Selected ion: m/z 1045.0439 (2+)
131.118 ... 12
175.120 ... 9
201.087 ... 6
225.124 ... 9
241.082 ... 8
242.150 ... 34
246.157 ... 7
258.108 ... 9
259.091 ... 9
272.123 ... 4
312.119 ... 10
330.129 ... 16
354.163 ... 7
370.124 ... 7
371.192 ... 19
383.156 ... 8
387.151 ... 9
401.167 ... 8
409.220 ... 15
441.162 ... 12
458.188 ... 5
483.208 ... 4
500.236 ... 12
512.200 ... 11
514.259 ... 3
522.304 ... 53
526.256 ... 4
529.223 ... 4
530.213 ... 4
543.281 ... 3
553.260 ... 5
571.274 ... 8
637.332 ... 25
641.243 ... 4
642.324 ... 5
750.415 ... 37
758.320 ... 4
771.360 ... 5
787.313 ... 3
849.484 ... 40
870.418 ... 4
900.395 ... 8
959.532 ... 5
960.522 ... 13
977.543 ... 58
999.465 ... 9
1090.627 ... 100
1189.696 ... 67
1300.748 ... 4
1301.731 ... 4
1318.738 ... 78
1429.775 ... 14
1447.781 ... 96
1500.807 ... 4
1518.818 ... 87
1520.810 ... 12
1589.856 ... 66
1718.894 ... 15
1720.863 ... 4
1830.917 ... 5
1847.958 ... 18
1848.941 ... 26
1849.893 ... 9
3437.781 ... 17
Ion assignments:
m/z 175.120: y_1 +R
m/z 246.157: y_2 +A
m/z 409.220: y_3 +Y
m/z 522.304: y_4 +L
m/z 637.332: y_5 +D
m/z 750.415: y_6 +L
m/z 849.484: y_7 +V
m/z 977.543: y_8 +Q
m/z 1090.627: y_9 +L
m/z 1189.696: y_10 +V
m/z 1318.738: y_11 +E
m/z 1447.781: y_12 +E
m/z 1518.818: y_13 +A
m/z 1589.856: y_14 +A
m/z 1718.894: y_15 +E
m/z 1847.958: y_16 +E
m/z 242.150: b_2 +LQ
m/z 371.192: b_3 +E
m/z 500.236: b_4 +E
m/z 571.274: b_5 +A
m/z 771.360: b_7 +AE
m/z 900.395: b_8 +E
m/z 999.465: b_9 +V
m/z 959.532: y_8-18
m/z 960.522: y_8-17
m/z 1429.775: y_12-18
m/z 1500.807: y_13-18
m/z 1830.917: y_16-17
m/z 225.124: b_2-17
m/z 354.163: b_3-17
m/z 483.208: b_4-17
m/z 553.260: b_5-18
m/z 543.281: a_5
m/z 201.087: int. EA
m/z 241.082: int. EE-18
m/z 258.108: int. QE
m/z 259.091: int. EE
m/z 272.123: int. EAA
m/z 312.119: int. EEA-18
m/z 330.129: int. EEA
m/z 387.151: int. QEE
m/z 401.167: int. EEAA
m/z 458.188: int. QEEA
Proposed peptide: LQEEAAEEVLQVLDLYAR, 0.99
Precursor error: -0.3 ppm
Explained intensity: 86%
Cleavages seen: 16 of 17
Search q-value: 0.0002
Species: Trichoplusia ni
Precursor neutral mass: 2088.073 Da

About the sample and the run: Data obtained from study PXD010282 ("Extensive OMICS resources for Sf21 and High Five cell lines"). The study's record names Spodoptera frugiperda and Trichoplusia ni. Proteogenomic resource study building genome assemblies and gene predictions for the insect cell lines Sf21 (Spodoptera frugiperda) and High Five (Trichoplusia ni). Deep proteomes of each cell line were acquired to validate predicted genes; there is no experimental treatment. Proteolysis: trypsin. Processing: isotope clusters collapsed and converted to charge 1; other peaks left as measured.